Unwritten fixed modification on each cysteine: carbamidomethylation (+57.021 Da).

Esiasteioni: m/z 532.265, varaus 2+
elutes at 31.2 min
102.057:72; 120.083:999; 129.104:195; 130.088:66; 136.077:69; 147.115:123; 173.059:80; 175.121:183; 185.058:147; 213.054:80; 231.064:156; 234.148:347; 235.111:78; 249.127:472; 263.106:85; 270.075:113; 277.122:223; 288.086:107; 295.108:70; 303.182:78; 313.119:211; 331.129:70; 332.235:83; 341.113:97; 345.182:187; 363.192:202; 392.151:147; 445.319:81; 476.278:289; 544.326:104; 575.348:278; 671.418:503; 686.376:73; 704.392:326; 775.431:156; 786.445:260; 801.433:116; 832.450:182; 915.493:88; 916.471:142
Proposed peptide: FDEQQIQR
Estimated probability: 0.90
Runners-up: none
Modifications: none; Theoretical neutral mass: 1062.5094 Da; Matched intensity: 25%; Bond coverage: 5 of 7; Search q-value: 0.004; Protein match: LacI family transcriptional regulator (CKN69_06405, A0A2R8A2T3); Location: 121-128
What each peak is: y1 at 175.121, y2 at 303.182, y4 at 544.326, y6 at 801.433, b2 at 263.106, b3 at 392.151, a2 at 235.111, E immonium at 102.057, F immonium at 120.083

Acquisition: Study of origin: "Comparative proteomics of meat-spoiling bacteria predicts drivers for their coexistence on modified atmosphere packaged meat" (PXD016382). The sample: material: bacterial cells; medium: meat simulation medium; time: exponential growth phase. Digest: trypsin. MS2 spectra: HCD, acquired on Q Exactive HF-X.